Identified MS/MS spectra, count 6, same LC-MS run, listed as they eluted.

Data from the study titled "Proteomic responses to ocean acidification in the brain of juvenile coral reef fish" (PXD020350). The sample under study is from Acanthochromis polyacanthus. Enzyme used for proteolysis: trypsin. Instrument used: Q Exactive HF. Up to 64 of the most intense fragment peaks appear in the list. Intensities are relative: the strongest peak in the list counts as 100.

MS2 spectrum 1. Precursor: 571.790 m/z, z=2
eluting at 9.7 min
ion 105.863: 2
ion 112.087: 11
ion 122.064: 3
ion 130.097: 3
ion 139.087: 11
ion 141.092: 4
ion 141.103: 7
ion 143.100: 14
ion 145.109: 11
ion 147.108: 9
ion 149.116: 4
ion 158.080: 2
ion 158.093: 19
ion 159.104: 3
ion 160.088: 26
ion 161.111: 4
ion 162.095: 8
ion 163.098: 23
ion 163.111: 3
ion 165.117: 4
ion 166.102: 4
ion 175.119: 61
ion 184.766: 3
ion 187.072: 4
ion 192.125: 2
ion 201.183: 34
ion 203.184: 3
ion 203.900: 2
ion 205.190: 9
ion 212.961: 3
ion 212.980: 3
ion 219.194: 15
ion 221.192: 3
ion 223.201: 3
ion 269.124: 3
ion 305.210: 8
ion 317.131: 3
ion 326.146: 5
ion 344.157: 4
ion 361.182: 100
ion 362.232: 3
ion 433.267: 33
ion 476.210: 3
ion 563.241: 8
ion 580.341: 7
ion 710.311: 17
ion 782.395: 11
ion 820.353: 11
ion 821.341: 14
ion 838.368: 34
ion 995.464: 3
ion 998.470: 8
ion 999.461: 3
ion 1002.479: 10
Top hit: (+304.21)-QFSDGER (almost certain)
PTMs: an iTRAQ 8-plex tag on the N-terminus | Monoisotopic mass: 1141.5671 Da | Intensity explained: 47%
What each peak is:
ion 105.863: 2 [unknown]
ion 112.087: 11 [Imm-R-NH3]
ion 122.064: 3 [unknown]
ion 130.097: 3 [unknown]
ion 139.087: 11 [unknown]
ion 141.092: 4 [unknown]
ion 141.103: 7 [unknown]
ion 143.100: 14 [unknown]
ion 145.109: 11 [unknown]
ion 147.108: 9 [unknown]
ion 149.116: 4 [unknown]
ion 158.080: 2 [unknown]
ion 158.093: 19 [y1-NH3]
ion 159.104: 3 [unknown]
ion 160.088: 26 [unknown]
ion 161.111: 4 [unknown]
ion 162.095: 8 [unknown]
ion 163.098: 23 [unknown]
ion 163.111: 3 [unknown]
ion 165.117: 4 [unknown]
ion 166.102: 4 [unknown]
ion 175.119: 61 [y1]
ion 184.766: 3 [unknown]
ion 187.072: 4 [int(GE)]
ion 192.125: 2 [unknown]
ion 201.183: 34 [unknown]
ion 203.184: 3 [unknown]
ion 203.900: 2 [unknown]
ion 205.190: 9 [unknown]
ion 212.961: 3 [unknown]
ion 212.980: 3 [unknown]
ion 219.194: 15 [unknown]
ion 221.192: 3 [unknown]
ion 223.201: 3 [unknown]
ion 269.124: 3 [unknown]
ion 305.210: 8 [tag ion]
ion 317.131: 3 [unknown]
ion 326.146: 5 [unknown]
ion 344.157: 4 [y3-NH3]
ion 361.182: 100 [y3]
ion 362.232: 3 [unknown]
ion 433.267: 33 [b1]
ion 476.210: 3 [y4]
ion 563.241: 8 [y5]
ion 580.341: 7 [b2]
ion 710.311: 17 [y6]
ion 782.395: 11 [b4]
ion 820.353: 11 [unknown]
ion 821.341: 14 [unknown]
ion 838.368: 34 [unknown]
ion 995.464: 3 [unknown]
ion 998.470: 8 [unknown]
ion 999.461: 3 [unknown]
ion 1002.479: 10 [unknown]

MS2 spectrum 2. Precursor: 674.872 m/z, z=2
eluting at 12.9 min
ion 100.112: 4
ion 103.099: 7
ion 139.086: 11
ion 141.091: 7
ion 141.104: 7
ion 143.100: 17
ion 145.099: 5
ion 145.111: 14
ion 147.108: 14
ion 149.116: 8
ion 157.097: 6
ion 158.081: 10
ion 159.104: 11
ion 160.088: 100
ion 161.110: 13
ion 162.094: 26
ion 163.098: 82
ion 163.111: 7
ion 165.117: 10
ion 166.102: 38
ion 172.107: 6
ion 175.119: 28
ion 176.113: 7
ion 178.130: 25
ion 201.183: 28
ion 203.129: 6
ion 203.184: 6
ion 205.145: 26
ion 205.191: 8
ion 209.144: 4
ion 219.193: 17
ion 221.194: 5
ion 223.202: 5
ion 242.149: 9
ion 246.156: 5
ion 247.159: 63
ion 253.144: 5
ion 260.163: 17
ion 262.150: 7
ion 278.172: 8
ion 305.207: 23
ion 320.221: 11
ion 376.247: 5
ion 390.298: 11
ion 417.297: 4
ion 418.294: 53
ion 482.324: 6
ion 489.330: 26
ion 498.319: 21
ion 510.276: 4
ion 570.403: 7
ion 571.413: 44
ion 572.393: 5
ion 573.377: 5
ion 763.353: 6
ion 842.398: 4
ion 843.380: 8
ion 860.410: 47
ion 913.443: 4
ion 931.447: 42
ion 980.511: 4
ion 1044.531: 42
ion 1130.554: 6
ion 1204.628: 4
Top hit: (+304.21)-IAPPSSSTER (highly likely)
PTMs: an iTRAQ 8-plex tag on the N-terminus | Monoisotopic mass: 1347.7301 Da | Intensity explained: 21%
What each peak is:
ion 100.112: 4 [unknown]
ion 103.099: 7 [unknown]
ion 139.086: 11 [unknown]
ion 141.091: 7 [unknown]
ion 141.104: 7 [unknown]
ion 143.100: 17 [unknown]
ion 145.099: 5 [unknown]
ion 145.111: 14 [unknown]
ion 147.108: 14 [unknown]
ion 149.116: 8 [unknown]
ion 157.097: 6 [unknown]
ion 158.081: 10 [unknown]
ion 159.104: 11 [unknown]
ion 160.088: 100 [unknown]
ion 161.110: 13 [unknown]
ion 162.094: 26 [unknown]
ion 163.098: 82 [unknown]
ion 163.111: 7 [unknown]
ion 165.117: 10 [unknown]
ion 166.102: 38 [unknown]
ion 172.107: 6 [unknown]
ion 175.119: 28 [y1]
ion 176.113: 7 [unknown]
ion 178.130: 25 [unknown]
ion 201.183: 28 [unknown]
ion 203.129: 6 [unknown]
ion 203.184: 6 [unknown]
ion 205.145: 26 [unknown]
ion 205.191: 8 [unknown]
ion 209.144: 4 [unknown]
ion 219.193: 17 [unknown]
ion 221.194: 5 [unknown]
ion 223.202: 5 [unknown]
ion 242.149: 9 [unknown]
ion 246.156: 5 [unknown]
ion 247.159: 63 [unknown]
ion 253.144: 5 [unknown]
ion 260.163: 17 [unknown]
ion 262.150: 7 [unknown]
ion 278.172: 8 [unknown]
ion 305.207: 23 [unknown]
ion 320.221: 11 [unknown]
ion 376.247: 5 [unknown]
ion 390.298: 11 [a1]
ion 417.297: 4 [unknown]
ion 418.294: 53 [b1]
ion 482.324: 6 [unknown]
ion 489.330: 26 [b2]
ion 498.319: 21 [unknown]
ion 510.276: 4 [unknown]
ion 570.403: 7 [unknown]
ion 571.413: 44 [unknown]
ion 572.393: 5 [unknown]
ion 573.377: 5 [unknown]
ion 763.353: 6 [y7]
ion 842.398: 4 [y8-H2O]
ion 843.380: 8 [y8-NH3]
ion 860.410: 47 [y8]
ion 913.443: 4 [y9-H2O]
ion 931.447: 42 [y9]
ion 980.511: 4 [unknown]
ion 1044.531: 42 [unknown]
ion 1130.554: 6 [unknown]
ion 1204.628: 4 [unknown]

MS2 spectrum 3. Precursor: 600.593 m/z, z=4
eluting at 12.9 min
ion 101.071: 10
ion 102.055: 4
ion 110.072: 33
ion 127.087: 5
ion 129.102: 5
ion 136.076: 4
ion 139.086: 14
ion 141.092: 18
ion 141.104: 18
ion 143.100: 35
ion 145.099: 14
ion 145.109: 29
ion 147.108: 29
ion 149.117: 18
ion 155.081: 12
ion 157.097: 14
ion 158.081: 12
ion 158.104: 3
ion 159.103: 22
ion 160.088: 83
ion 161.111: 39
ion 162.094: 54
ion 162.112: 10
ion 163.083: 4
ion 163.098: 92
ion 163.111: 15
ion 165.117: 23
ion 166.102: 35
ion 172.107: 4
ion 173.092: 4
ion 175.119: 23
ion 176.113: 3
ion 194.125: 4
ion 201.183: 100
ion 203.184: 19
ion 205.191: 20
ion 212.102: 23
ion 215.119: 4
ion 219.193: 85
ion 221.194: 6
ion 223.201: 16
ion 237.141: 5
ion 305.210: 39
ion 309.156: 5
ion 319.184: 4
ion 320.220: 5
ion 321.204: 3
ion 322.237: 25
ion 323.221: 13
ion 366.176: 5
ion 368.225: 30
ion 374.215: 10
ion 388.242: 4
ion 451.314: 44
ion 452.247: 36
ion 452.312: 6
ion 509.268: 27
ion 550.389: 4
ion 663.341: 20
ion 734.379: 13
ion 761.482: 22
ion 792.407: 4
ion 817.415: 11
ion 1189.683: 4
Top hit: (+304.21)-M(+15.99)GPGATAGGGEK(+304.21)PNVK(+304.21) (highly likely)
PTMs: an iTRAQ 8-plex tag on the N-terminus, oxidation on M1, an iTRAQ 8-plex tag on K12 and an iTRAQ 8-plex tag on K16 | Monoisotopic mass: 2398.3407 Da | Intensity explained: 17% | Source protein: RAB1A, member RAS oncogene family b (A0A3Q1G4W5)
What each peak is:
ion 101.071: 10 [unknown]
ion 102.055: 4 [Imm-E]
ion 110.072: 33 [unknown]
ion 127.087: 5 [unknown]
ion 129.102: 5 [unknown]
ion 136.076: 4 [unknown]
ion 139.086: 14 [unknown]
ion 141.092: 18 [unknown]
ion 141.104: 18 [unknown]
ion 143.100: 35 [unknown]
ion 145.099: 14 [unknown]
ion 145.109: 29 [unknown]
ion 147.108: 29 [unknown]
ion 149.117: 18 [unknown]
ion 155.081: 12 [unknown]
ion 157.097: 14 [unknown]
ion 158.081: 12 [unknown]
ion 158.104: 3 [unknown]
ion 159.103: 22 [unknown]
ion 160.088: 83 [unknown]
ion 161.111: 39 [unknown]
ion 162.094: 54 [unknown]
ion 162.112: 10 [unknown]
ion 163.083: 4 [unknown]
ion 163.098: 92 [unknown]
ion 163.111: 15 [unknown]
ion 165.117: 23 [unknown]
ion 166.102: 35 [unknown]
ion 172.107: 4 [unknown]
ion 173.092: 4 [unknown]
ion 175.119: 23 [unknown]
ion 176.113: 3 [unknown]
ion 194.125: 4 [unknown]
ion 201.183: 100 [unknown]
ion 203.184: 19 [unknown]
ion 205.191: 20 [unknown]
ion 212.102: 23 [unknown]
ion 215.119: 4 [unknown]
ion 219.193: 85 [unknown]
ion 221.194: 6 [unknown]
ion 223.201: 16 [unknown]
ion 237.141: 5 [unknown]
ion 305.210: 39 [tag ion]
ion 309.156: 5 [unknown]
ion 319.184: 4 [unknown]
ion 320.220: 5 [unknown]
ion 321.204: 3 [unknown]
ion 322.237: 25 [unknown]
ion 323.221: 13 [unknown]
ion 366.176: 5 [unknown]
ion 368.225: 30 [unknown]
ion 374.215: 10 [unknown]
ion 388.242: 4 [unknown]
ion 451.314: 44 [y1]
ion 452.247: 36 [b1]
ion 452.312: 6 [unknown]
ion 509.268: 27 [b2]
ion 550.389: 4 [y2]
ion 663.341: 20 [b4]
ion 734.379: 13 [b5]
ion 761.482: 22 [y4]
ion 792.407: 4 [unknown]
ion 817.415: 11 [b6-H2O]
ion 1189.683: 4 [unknown]

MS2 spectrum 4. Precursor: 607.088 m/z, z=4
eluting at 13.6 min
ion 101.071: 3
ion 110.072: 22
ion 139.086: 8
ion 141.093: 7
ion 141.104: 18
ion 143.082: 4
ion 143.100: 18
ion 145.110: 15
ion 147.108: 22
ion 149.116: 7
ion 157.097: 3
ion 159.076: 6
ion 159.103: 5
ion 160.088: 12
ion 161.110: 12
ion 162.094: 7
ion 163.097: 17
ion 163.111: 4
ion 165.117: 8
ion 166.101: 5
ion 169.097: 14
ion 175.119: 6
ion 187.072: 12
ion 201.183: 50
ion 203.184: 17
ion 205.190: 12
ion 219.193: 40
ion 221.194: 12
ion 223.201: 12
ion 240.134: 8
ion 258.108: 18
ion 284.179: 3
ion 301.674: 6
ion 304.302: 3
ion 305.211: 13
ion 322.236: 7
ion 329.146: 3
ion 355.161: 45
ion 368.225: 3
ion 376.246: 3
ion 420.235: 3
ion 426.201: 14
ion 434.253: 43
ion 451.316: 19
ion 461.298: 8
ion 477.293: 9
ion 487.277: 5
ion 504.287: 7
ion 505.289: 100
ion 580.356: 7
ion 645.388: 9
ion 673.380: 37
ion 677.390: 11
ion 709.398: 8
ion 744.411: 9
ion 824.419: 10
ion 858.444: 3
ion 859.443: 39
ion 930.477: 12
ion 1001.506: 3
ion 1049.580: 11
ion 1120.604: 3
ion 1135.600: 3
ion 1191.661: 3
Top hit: (+304.21)-EAPAADAAAPK(+304.21)DEEK(+304.21) (almost certain)
PTMs: an iTRAQ 8-plex tag on the N-terminus, an iTRAQ 8-plex tag on K11 and an iTRAQ 8-plex tag on K15 | Monoisotopic mass: 2424.3264 Da | Intensity explained: 46% | Source protein: Brain abundant membrane attached signal protein 1 (A0A3Q1H150)
What each peak is:
ion 101.071: 3 [unknown]
ion 110.072: 22 [unknown]
ion 139.086: 8 [unknown]
ion 141.093: 7 [unknown]
ion 141.104: 18 [unknown]
ion 143.082: 4 [unknown]
ion 143.100: 18 [unknown]
ion 145.110: 15 [unknown]
ion 147.108: 22 [unknown]
ion 149.116: 7 [unknown]
ion 157.097: 3 [unknown]
ion 159.076: 6 [unknown]
ion 159.103: 5 [unknown]
ion 160.088: 12 [unknown]
ion 161.110: 12 [unknown]
ion 162.094: 7 [unknown]
ion 163.097: 17 [unknown]
ion 163.111: 4 [unknown]
ion 165.117: 8 [unknown]
ion 166.101: 5 [unknown]
ion 169.097: 14 [unknown]
ion 175.119: 6 [unknown]
ion 187.072: 12 [unknown]
ion 201.183: 50 [unknown]
ion 203.184: 17 [unknown]
ion 205.190: 12 [unknown]
ion 219.193: 40 [unknown]
ion 221.194: 12 [unknown]
ion 223.201: 12 [unknown]
ion 240.134: 8 [int(APA)]
ion 258.108: 18 [int(AAD)]
ion 284.179: 3 [unknown]
ion 301.674: 6 [unknown]
ion 304.302: 3 [unknown]
ion 305.211: 13 [tag ion]
ion 322.236: 7 [unknown]
ion 329.146: 3 [int(AADA)]
ion 355.161: 45 [int(PAAD)]
ion 368.225: 3 [unknown]
ion 376.246: 3 [unknown]
ion 420.235: 3 [unknown]
ion 426.201: 14 [unknown]
ion 434.253: 43 [b1]
ion 451.316: 19 [y1]
ion 461.298: 8 [unknown]
ion 477.293: 9 [a2]
ion 487.277: 5 [b2-H2O]
ion 504.287: 7 [unknown]
ion 505.289: 100 [b2]
ion 580.356: 7 [y2]
ion 645.388: 9 [unknown]
ion 673.380: 37 [b4]
ion 677.390: 11 [y6²⁺]
ion 709.398: 8 [y3]
ion 744.411: 9 [b5]
ion 824.419: 10 [y4]
ion 858.444: 3 [unknown]
ion 859.443: 39 [b6]
ion 930.477: 12 [b7]
ion 1001.506: 3 [b8]
ion 1049.580: 11 [unknown]
ion 1120.604: 3 [unknown]
ion 1135.600: 3 [unknown]
ion 1191.661: 3 [unknown]

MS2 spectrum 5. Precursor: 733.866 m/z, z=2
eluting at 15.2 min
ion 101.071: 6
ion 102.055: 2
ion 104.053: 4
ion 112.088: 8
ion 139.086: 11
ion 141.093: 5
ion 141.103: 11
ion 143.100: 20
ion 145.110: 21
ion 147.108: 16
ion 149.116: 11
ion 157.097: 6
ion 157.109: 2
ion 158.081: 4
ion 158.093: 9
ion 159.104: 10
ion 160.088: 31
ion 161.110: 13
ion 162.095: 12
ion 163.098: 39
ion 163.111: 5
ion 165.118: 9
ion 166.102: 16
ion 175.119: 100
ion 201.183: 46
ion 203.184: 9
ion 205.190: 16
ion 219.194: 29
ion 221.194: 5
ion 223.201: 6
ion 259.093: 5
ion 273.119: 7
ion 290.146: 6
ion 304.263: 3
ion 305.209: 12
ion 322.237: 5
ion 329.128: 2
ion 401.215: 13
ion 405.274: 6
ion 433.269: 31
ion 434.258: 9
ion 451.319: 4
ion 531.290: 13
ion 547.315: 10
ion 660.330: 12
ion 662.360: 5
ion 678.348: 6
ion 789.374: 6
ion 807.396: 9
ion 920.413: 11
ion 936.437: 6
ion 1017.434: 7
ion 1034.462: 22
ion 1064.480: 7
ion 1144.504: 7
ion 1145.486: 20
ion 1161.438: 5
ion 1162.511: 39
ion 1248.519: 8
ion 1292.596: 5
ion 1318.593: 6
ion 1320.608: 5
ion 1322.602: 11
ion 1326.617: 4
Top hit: (+304.21)-QNMEEQLDR (almost certain)
PTMs: an iTRAQ 8-plex tag on the N-terminus | Monoisotopic mass: 1465.7138 Da | Intensity explained: 36% | Source protein: Leucine zipper and CTNNBIP1 domain containing (A0A3Q1GAZ2)
What each peak is:
ion 101.071: 6 [Imm-Q]
ion 102.055: 2 [Imm-E]
ion 104.053: 4 [Imm-M]
ion 112.088: 8 [Imm-R-NH3]
ion 139.086: 11 [unknown]
ion 141.093: 5 [unknown]
ion 141.103: 11 [unknown]
ion 143.100: 20 [unknown]
ion 145.110: 21 [unknown]
ion 147.108: 16 [unknown]
ion 149.116: 11 [unknown]
ion 157.097: 6 [unknown]
ion 157.109: 2 [y1-H2O]
ion 158.081: 4 [unknown]
ion 158.093: 9 [y1-NH3]
ion 159.104: 10 [unknown]
ion 160.088: 31 [unknown]
ion 161.110: 13 [unknown]
ion 162.095: 12 [unknown]
ion 163.098: 39 [unknown]
ion 163.111: 5 [unknown]
ion 165.118: 9 [unknown]
ion 166.102: 16 [unknown]
ion 175.119: 100 [y1]
ion 201.183: 46 [unknown]
ion 203.184: 9 [unknown]
ion 205.190: 16 [unknown]
ion 219.194: 29 [unknown]
ion 221.194: 5 [unknown]
ion 223.201: 6 [unknown]
ion 259.093: 5 [unknown]
ion 273.119: 7 [y2-NH3]
ion 290.146: 6 [y2]
ion 304.263: 3 [unknown]
ion 305.209: 12 [unknown]
ion 322.237: 5 [unknown]
ion 329.128: 2 [unknown]
ion 401.215: 13 [unknown]
ion 405.274: 6 [a1]
ion 433.269: 31 [b1]
ion 434.258: 9 [unknown]
ion 451.319: 4 [unknown]
ion 531.290: 13 [y4]
ion 547.315: 10 [b2]
ion 660.330: 12 [y5]
ion 662.360: 5 [unknown]
ion 678.348: 6 [b3]
ion 789.374: 6 [y6]
ion 807.396: 9 [b4]
ion 920.413: 11 [y7]
ion 936.437: 6 [b5]
ion 1017.434: 7 [y8-NH3]
ion 1034.462: 22 [y8]
ion 1064.480: 7 [unknown]
ion 1144.504: 7 [unknown]
ion 1145.486: 20 [unknown]
ion 1161.438: 5 [unknown]
ion 1162.511: 39 [unknown]
ion 1248.519: 8 [unknown]
ion 1292.596: 5 [b8]
ion 1318.593: 6 [unknown]
ion 1320.608: 5 [unknown]
ion 1322.602: 11 [unknown]
ion 1326.617: 4 [unknown]

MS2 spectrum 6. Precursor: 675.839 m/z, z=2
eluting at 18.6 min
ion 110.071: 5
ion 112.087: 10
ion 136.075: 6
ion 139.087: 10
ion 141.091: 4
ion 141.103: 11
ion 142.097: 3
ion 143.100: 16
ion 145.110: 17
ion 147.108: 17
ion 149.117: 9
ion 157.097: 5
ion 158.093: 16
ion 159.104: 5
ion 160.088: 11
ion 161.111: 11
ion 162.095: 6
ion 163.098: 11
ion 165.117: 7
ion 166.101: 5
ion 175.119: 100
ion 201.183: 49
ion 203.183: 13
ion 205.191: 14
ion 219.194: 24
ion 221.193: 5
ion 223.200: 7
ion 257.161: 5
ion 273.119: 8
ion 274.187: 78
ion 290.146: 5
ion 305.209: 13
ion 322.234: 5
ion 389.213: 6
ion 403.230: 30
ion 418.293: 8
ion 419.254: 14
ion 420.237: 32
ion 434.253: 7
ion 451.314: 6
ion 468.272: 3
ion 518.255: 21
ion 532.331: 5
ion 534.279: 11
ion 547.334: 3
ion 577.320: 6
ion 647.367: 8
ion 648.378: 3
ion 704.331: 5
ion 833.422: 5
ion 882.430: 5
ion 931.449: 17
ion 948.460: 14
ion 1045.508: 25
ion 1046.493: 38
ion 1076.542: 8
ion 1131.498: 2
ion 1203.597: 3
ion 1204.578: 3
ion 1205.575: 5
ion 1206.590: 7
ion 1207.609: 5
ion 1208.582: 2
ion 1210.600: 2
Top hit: (+304.21)-DNLADDIDR (highly likely)
PTMs: an iTRAQ 8-plex tag on the N-terminus | Monoisotopic mass: 1349.6730 Da | Intensity explained: 35% | Source protein: Vimentin like (A0A3Q1F4H9)
What each peak is:
ion 110.071: 5 [unknown]
ion 112.087: 10 [Imm-R-NH3]
ion 136.075: 6 [unknown]
ion 139.087: 10 [unknown]
ion 141.091: 4 [unknown]
ion 141.103: 11 [unknown]
ion 142.097: 3 [unknown]
ion 143.100: 16 [unknown]
ion 145.110: 17 [unknown]
ion 147.108: 17 [unknown]
ion 149.117: 9 [unknown]
ion 157.097: 5 [unknown]
ion 158.093: 16 [y1-NH3]
ion 159.104: 5 [unknown]
ion 160.088: 11 [unknown]
ion 161.111: 11 [unknown]
ion 162.095: 6 [unknown]
ion 163.098: 11 [unknown]
ion 165.117: 7 [unknown]
ion 166.101: 5 [unknown]
ion 175.119: 100 [y1]
ion 201.183: 49 [unknown]
ion 203.183: 13 [unknown]
ion 205.191: 14 [unknown]
ion 219.194: 24 [unknown]
ion 221.193: 5 [unknown]
ion 223.200: 7 [unknown]
ion 257.161: 5 [unknown]
ion 273.119: 8 [y2-NH3]
ion 274.187: 78 [unknown]
ion 290.146: 5 [y2]
ion 305.209: 13 [unknown]
ion 322.234: 5 [unknown]
ion 389.213: 6 [unknown]
ion 403.230: 30 [y3]
ion 418.293: 8 [unknown]
ion 419.254: 14 [unknown]
ion 420.237: 32 [b1]
ion 434.253: 7 [unknown]
ion 451.314: 6 [unknown]
ion 468.272: 3 [unknown]
ion 518.255: 21 [y4]
ion 532.331: 5 [unknown]
ion 534.279: 11 [b2]
ion 547.334: 3 [unknown]
ion 577.320: 6 [unknown]
ion 647.367: 8 [b3]
ion 648.378: 3 [unknown]
ion 704.331: 5 [y6]
ion 833.422: 5 [b5]
ion 882.430: 5 [unknown]
ion 931.449: 17 [y8]
ion 948.460: 14 [b6]
ion 1045.508: 25 [unknown]
ion 1046.493: 38 [unknown]
ion 1076.542: 8 [unknown]
ion 1131.498: 2 [unknown]
ion 1203.597: 3 [unknown]
ion 1204.578: 3 [unknown]
ion 1205.575: 5 [unknown]
ion 1206.590: 7 [unknown]
ion 1207.609: 5 [unknown]
ion 1208.582: 2 [unknown]
ion 1210.600: 2 [unknown]